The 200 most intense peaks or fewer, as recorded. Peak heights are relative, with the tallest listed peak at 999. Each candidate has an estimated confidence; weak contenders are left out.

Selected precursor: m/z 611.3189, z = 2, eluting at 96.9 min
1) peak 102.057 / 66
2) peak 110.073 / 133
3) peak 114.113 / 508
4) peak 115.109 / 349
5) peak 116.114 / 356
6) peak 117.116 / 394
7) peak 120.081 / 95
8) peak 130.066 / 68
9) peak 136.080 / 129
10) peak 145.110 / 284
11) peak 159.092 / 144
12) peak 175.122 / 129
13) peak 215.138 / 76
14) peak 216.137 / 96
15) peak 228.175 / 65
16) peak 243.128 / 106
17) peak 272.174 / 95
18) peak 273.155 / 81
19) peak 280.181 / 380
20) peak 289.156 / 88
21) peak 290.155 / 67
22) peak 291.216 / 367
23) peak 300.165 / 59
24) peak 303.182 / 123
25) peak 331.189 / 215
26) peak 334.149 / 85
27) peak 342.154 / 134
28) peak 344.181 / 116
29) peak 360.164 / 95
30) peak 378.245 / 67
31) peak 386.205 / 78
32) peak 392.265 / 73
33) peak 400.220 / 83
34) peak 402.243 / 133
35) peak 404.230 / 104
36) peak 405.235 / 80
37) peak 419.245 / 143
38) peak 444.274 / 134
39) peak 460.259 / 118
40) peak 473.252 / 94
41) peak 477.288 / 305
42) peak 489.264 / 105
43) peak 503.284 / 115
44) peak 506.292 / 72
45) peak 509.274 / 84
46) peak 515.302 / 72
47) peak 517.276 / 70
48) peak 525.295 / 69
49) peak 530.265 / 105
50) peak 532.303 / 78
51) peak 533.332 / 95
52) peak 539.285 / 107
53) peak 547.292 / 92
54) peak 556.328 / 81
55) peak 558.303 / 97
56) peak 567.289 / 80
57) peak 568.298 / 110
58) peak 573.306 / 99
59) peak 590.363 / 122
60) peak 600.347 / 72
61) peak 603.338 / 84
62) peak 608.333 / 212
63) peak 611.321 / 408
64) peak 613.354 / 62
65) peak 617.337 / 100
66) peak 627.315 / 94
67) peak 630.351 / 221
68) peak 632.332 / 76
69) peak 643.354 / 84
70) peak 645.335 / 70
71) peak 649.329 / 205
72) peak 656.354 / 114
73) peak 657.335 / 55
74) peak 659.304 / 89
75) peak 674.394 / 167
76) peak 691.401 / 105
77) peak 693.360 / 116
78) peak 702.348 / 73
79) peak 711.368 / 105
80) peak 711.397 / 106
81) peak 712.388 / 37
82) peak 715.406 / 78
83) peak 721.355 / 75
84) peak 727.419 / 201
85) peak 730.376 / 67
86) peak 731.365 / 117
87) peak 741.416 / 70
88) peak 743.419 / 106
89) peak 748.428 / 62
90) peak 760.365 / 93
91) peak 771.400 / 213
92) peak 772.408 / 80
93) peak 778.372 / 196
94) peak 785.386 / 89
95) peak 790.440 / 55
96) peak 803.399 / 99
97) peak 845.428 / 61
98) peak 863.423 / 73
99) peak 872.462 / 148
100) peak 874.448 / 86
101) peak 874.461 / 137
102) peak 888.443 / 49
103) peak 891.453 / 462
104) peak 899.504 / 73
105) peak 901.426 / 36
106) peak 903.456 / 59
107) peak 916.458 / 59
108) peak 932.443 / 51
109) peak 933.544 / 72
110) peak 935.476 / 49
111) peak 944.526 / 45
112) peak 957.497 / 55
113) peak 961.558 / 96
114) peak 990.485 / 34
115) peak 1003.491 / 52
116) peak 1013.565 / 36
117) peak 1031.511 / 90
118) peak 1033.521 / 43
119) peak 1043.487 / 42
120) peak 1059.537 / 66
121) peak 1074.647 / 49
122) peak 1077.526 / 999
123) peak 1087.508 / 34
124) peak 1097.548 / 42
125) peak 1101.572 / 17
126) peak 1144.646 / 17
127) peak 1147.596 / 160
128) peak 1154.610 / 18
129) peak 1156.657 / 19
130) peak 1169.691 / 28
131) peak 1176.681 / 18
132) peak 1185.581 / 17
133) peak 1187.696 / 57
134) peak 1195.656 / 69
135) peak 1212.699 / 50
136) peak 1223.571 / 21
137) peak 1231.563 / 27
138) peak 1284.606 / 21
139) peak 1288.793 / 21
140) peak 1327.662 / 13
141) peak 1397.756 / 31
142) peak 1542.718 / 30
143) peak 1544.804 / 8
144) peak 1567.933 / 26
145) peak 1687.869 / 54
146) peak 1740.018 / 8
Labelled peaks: 419.245 [y3], 649.329 [y5], 778.372 [y6], 891.453 [y7], 331.189 [b1], 444.274 [b2], 573.306 [b3], 803.399 [b5], 530.265 [y4-H2O], 760.365 [y6-H2O], 874.448 [y7-NH3], 656.354 [b4-H2O], 785.386 [b5-H2O], 611.321 [precursor++], 159.092 [immonium W], 145.110 [whole tag], 114.113 [reporter ion], 115.109 [reporter ion], 116.114 [reporter ion], 117.116 [reporter ion]
Possible peptides:
  [+144.1021]-WIETELMR, probability 0.98
Calculated mass: 1220.6345 Da
Explained intensity: 28%
Bonds covered: 4 of 7
Measured neutral mass: 1220.623 Da
Order not fixed by the main ion series: T4-E5, L6-R8

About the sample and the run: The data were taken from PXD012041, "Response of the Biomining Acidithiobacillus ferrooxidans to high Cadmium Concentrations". The sample analysed here came from Acidithiobacillus ferrooxidans ATCC 53993. The enzyme used for digestion was trypsin. Spectra were acquired on TripleTOF 5600.